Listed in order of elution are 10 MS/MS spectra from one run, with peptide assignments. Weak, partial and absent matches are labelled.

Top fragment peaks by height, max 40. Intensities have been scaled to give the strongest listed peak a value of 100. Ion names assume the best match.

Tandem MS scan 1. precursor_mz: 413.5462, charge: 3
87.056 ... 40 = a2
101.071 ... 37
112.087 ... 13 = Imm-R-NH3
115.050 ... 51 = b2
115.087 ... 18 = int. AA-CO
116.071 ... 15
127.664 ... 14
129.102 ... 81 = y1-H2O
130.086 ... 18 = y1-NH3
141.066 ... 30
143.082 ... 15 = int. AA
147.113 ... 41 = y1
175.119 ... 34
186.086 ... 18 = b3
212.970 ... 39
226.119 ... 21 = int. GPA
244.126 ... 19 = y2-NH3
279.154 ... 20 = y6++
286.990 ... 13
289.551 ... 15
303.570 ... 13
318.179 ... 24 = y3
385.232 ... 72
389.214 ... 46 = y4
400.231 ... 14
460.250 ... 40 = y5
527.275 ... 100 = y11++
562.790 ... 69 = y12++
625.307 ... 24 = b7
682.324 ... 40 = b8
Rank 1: GGAARPN(deam)GPAAGNK
ID confidence: high
Runners-up: none close
Protein's organism: Bos taurus

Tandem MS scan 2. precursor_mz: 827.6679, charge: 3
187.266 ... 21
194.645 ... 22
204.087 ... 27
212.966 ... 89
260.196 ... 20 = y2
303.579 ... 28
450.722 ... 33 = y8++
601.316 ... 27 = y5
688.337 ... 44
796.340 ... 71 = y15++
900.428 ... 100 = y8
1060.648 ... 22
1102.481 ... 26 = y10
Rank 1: GGDEESGEQPSASM(ox)DSPDSPDELK selected as M+1
ID confidence: low
Runners-up: none close

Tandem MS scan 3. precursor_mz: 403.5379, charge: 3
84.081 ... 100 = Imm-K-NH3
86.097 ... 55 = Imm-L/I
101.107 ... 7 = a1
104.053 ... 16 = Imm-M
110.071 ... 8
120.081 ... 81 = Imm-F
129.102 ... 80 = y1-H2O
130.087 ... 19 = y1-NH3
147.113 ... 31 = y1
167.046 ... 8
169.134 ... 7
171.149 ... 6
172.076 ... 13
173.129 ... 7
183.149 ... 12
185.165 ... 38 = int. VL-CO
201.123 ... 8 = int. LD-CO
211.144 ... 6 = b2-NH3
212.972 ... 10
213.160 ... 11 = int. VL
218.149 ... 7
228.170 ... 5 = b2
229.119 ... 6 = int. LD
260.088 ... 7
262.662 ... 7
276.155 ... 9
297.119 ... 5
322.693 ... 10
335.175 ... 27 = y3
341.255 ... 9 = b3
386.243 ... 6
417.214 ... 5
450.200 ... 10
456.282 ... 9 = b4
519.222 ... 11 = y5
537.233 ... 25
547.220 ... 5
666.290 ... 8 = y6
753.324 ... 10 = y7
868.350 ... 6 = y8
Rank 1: KVLDSFSN(-nh3)GMK
ID confidence: moderate
Runners-up: none close

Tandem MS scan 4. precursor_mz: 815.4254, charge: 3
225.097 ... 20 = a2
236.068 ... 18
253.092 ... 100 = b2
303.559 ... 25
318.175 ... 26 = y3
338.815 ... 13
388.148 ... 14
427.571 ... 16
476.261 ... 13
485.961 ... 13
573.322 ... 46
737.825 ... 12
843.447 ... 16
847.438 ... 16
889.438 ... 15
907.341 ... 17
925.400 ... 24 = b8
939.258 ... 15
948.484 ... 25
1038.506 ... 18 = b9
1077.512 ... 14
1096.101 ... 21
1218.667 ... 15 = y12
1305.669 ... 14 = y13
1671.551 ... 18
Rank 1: DHPALNYNIVSGPPSHNIVVNGK selected as M+2
ID confidence: high
Runners-up: none close
Protein's organism: Bos taurus

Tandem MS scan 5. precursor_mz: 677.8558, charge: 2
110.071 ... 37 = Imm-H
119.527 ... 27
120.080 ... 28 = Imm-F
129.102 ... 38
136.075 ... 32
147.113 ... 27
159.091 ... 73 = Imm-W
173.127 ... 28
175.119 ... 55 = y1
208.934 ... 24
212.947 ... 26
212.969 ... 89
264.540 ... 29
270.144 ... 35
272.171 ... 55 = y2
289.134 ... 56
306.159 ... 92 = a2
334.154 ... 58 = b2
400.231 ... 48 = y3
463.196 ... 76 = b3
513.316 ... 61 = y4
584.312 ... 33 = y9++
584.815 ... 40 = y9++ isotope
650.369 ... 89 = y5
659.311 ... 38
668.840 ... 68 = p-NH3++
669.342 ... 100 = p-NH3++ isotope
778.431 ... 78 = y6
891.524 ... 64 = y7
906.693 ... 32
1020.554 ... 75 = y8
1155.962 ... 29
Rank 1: WFEIQHIQPR selected as M+1
ID confidence: very high
Runners-up: none close
Protein's organism: Bos taurus

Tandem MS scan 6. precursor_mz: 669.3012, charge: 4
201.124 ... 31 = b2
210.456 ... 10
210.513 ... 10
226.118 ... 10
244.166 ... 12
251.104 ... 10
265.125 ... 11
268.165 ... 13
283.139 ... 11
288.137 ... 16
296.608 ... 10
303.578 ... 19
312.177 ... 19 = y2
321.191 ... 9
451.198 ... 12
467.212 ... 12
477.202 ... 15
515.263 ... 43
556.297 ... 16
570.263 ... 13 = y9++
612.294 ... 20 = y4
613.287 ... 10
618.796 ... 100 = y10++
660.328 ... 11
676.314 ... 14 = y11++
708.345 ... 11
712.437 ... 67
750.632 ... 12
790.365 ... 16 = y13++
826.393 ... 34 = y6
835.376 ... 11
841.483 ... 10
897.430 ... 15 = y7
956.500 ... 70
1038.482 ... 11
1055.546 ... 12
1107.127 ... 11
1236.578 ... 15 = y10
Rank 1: LSTQDFNM(ox)AADIDPQNADVYHHR
ID confidence: high
Runners-up: none close
Protein's organism: Bos taurus

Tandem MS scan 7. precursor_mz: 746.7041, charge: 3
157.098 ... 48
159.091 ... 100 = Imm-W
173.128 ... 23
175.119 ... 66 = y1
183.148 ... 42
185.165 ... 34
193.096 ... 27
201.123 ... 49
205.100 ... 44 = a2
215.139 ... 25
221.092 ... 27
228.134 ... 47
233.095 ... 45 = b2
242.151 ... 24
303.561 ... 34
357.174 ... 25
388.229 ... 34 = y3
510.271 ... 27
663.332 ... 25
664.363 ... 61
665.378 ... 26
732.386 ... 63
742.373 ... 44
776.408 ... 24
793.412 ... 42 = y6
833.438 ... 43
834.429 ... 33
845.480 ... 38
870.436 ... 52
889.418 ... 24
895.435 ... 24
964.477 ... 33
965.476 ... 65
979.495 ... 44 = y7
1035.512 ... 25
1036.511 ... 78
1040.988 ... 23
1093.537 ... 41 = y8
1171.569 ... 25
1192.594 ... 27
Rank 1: TMAWNWIQLNWEYLVNR selected as M+1
ID confidence: high
Runners-up: none close
Protein's organism: Bos taurus

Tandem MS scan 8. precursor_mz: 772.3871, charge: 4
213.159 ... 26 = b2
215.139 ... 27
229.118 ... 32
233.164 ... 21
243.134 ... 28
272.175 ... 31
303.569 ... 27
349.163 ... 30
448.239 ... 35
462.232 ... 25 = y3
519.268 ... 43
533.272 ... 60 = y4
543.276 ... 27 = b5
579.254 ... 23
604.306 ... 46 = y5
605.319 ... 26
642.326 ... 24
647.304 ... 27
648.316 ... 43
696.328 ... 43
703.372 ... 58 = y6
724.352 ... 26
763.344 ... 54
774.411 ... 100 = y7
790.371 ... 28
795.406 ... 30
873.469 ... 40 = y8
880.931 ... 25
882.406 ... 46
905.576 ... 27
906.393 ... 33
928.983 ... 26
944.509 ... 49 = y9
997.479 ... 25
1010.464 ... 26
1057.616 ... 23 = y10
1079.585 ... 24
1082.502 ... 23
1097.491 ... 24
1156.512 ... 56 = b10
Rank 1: LVSNEPEEEELATLSEEEIAVAVAAWEK selected as M+1
ID confidence: high
Runners-up: none close
Protein's organism: Bos taurus

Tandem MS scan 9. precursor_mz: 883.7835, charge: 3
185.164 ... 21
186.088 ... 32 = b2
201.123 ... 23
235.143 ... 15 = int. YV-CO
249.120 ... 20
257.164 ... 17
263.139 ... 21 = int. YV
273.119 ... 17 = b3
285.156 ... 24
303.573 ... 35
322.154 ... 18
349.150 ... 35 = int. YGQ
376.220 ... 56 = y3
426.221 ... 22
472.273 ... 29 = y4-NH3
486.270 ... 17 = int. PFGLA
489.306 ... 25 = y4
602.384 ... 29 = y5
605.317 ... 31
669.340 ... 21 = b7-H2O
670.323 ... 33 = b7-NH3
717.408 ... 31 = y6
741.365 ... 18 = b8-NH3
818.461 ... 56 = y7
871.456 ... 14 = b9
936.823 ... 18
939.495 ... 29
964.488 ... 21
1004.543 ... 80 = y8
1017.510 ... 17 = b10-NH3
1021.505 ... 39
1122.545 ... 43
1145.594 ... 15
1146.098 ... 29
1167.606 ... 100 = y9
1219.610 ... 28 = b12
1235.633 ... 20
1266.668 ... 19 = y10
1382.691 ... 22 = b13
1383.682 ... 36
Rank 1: ANSPFGLAIYGQYVYWTDLLTQK selected as M+1
ID confidence: very high
Runners-up: none close
Protein's organism: Bos taurus

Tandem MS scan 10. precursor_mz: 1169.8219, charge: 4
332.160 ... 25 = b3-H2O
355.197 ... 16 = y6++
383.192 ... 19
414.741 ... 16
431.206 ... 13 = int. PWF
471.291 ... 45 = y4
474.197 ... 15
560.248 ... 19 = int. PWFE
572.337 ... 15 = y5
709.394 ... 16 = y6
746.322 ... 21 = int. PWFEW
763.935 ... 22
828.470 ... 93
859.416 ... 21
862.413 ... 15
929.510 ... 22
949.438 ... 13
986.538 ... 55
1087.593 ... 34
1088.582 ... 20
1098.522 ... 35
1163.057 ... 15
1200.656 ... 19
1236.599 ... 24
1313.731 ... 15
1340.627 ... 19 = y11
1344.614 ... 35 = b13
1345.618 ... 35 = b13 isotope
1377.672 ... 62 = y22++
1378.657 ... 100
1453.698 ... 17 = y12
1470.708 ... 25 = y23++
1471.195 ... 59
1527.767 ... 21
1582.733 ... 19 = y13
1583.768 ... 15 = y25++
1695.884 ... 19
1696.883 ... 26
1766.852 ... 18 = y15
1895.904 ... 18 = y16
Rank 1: TTFFGGSSLSMIDYLIWPWFEWLEALELNEC(pam)VDHTPNLK selected as M+3
ID confidence: high
Runners-up: none close
Protein's organism: Bos taurus

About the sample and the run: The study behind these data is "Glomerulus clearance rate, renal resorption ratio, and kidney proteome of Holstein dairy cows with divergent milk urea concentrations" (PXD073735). In terms of species, the sample is from Bos taurus. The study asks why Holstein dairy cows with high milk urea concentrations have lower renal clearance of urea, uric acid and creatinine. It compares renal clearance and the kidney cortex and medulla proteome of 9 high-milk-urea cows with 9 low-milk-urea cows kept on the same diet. The sample: strain: German Holstein; material: kidney cortex and medulla; medium: total mixed ration, 15% crude protein. Enzyme: trypsin. Tandem mass spectra were obtained on Q Exactive HF.